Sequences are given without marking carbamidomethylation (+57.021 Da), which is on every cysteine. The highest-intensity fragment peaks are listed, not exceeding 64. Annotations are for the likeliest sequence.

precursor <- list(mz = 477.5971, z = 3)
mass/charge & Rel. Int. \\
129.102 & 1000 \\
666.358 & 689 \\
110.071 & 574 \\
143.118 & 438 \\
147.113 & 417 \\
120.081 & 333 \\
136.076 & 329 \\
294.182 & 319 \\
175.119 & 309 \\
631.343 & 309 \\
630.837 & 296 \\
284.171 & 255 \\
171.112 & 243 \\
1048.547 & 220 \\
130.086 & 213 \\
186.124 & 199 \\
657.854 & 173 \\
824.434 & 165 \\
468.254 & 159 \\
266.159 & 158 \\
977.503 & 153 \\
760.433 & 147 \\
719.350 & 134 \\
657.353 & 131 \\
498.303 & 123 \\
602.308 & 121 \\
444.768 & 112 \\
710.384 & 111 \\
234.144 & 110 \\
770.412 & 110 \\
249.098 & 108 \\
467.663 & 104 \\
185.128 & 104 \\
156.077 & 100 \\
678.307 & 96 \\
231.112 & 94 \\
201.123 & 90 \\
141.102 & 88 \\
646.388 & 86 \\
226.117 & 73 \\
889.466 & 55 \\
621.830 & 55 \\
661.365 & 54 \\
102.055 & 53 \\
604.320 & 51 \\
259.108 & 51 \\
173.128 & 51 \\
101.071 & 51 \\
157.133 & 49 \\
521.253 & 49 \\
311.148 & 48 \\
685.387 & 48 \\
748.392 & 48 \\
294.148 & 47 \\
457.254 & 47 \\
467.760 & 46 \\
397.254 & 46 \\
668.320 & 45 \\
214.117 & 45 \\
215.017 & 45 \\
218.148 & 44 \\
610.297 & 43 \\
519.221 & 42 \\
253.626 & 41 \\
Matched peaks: 102.055 [imm. E], 110.071 [imm. H], 129.102 [y1-H2O], 130.086 [y1-NH3], 136.076 [imm. Y], 143.118 [a2], 147.113 [y1], 157.133 [int. AL-CO], 171.112 [b2], 185.128 [int. AL], 266.159 [y2-H2O], 284.171 [y2], 397.254 [y3], 498.303 [y4], 621.830 [y10-H2O++], 630.837 [y10++], 631.343 [y10++ M+1], 657.353 [y11-H2O++], 657.854 [y11-H2O++ M+1], 661.365 [y5], 666.358 [y11++], 748.392 [y6], 770.412 [b7]
Assignment: VALRNESYTLHK
Probability correct: 99%
Not ruled out: none in contention
Mods: none
Precursor error: +1.2 ppm
Explained intensity: 58%
Cleavages seen: 8 of 11
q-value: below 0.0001
Source protein: 26S proteasome regulatory subunit 8 (100114873, A0A7M7G9G9)
Protein's organism: Nasonia vitripennis
Neutral mass: 1429.769 Da

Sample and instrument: Species: Nasonia vitripennis. Tissues crushed in liquid nitrogen, lysed in PBS with 0.1% SDS and protease inhibitors; 15 µg short-run SDS-PAGE, single band in-gel reduced, alkylated, trypsin-digested; label-free nanoLC-MS/MS on Q Exactive HF. Proteolytic enzyme: trypsin. Tandem mass spectra were obtained on Q Exactive HF.